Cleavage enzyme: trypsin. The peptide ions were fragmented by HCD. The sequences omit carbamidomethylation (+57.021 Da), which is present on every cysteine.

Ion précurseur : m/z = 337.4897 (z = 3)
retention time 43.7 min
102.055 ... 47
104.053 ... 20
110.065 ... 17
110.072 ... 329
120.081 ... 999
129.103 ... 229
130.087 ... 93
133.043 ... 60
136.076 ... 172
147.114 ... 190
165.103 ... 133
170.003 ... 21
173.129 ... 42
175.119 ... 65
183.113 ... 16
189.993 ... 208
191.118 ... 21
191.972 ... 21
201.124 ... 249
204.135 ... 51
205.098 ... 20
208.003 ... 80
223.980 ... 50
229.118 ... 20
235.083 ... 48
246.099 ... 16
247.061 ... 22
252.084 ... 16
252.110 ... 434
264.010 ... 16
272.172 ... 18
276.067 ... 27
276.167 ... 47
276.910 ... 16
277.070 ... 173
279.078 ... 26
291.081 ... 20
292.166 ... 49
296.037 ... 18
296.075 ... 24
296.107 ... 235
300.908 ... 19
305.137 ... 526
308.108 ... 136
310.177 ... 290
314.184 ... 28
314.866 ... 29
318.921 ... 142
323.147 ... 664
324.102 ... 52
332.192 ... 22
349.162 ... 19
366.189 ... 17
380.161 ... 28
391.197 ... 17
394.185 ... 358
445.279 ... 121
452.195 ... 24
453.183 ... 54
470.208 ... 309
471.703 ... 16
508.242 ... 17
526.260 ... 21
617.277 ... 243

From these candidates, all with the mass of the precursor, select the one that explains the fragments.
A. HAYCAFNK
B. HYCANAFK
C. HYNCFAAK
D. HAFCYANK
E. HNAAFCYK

It is E, HNAAFCYK.

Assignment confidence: 99%
Assignments:
  110.072 imm. H
  120.081 imm. F
  129.103 y1-18
  130.087 y1-17
  133.043 imm. C(cam)
  136.076 imm. Y
  147.114 y1
  235.083 b2-17
  252.110 b2
  292.166 y2-18
  296.107 internal-CY-28
  305.137 b3-18
  308.108 internal-FC
  310.177 y2
  323.147 b3
  324.102 internal-CY
  366.189 a4
  394.185 b4
  452.195 y3-18
  453.183 y3-17
  470.208 y3
  617.277 y4